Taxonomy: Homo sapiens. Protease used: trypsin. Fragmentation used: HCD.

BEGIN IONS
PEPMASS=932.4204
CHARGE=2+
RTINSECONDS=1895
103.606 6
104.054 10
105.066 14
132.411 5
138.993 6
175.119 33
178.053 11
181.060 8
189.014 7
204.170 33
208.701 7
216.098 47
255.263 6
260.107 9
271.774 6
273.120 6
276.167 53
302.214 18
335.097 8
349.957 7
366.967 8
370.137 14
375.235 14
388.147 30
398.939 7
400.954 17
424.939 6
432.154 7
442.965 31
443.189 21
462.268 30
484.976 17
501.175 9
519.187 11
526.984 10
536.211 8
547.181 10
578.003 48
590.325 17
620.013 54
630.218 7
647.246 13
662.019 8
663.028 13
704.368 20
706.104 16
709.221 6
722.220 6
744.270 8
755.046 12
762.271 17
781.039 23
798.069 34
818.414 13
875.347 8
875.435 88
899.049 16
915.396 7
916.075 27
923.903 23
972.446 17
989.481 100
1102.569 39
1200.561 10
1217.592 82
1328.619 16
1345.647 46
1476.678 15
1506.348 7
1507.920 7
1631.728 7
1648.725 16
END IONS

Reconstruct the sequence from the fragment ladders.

From precursor m/z 932.4204 and charge 2+, the neutral mass comes to 1862.826 Da.

Reading the y ions from the C-terminus, with water plus a proton (19.018) as the start:
y1 175.119: +156.101 = R
y2 276.167: +101.048 = T
y3 375.235: +99.068 = V
y4 462.268: +87.033 = S
y5 590.325: +128.057 = Q
y6 704.368: +114.043 = N
y7 818.414: +114.046 = N
y8 875.435: +57.021 = G
y9 989.481: +114.046 = N
y10 1102.569: +113.088 = L/I
y11 1217.592: +115.023 = D
y12 1345.647: +128.055 = Q
y13 1476.678: +131.031 = M
y15 1648.725: +172.047 = a gap consistent with D + G
From the final y ion to the full peptide (MH+): 215.11 = a gap consistent with K + S, or N + T, or Q + S

The b series goes from the N-terminus, and its starting value is a proton (1.007):
b2 216.098: +215.091 = a gap consistent with N + T, or Q + S
b3 273.120: +57.022 = G
b4 388.147: +115.027 = D
b5 519.187: +131.040 = M
b6 647.246: +128.059 = Q
b7 762.271: +115.025 = D

Together the steps give <215.091>GDMQDLNGNNQSVTR, with each open stretch written as its mass. L stands for leucine or isoleucine, which have the same mass.

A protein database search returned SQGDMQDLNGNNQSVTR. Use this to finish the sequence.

Gap 215.091 -> SQ (215.091)
Its calculated mass is 1862.818 Da, and the precursor gives 1862.826.

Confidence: very high
Labelled peaks:
104.054,imm. M
175.119,y1
216.098,b2
260.107,internal MQ
273.120,b3
276.167,y2
370.137,b4-18
375.235,y3
388.147,b4
432.154,internal QGDM
462.268,y4
501.175,b5-18
519.187,b5
590.325,y5
630.218,b6-17
647.246,b6
704.368,y6
744.270,b7-18
762.271,b7
818.414,y7
875.435,y8
923.903,precursor-17^2
972.446,y9-17
989.481,y9
1102.569,y10
1200.561,y11-17
1217.592,y11
1328.619,y12-17
1345.647,y12
1476.678,y13
1648.725,y15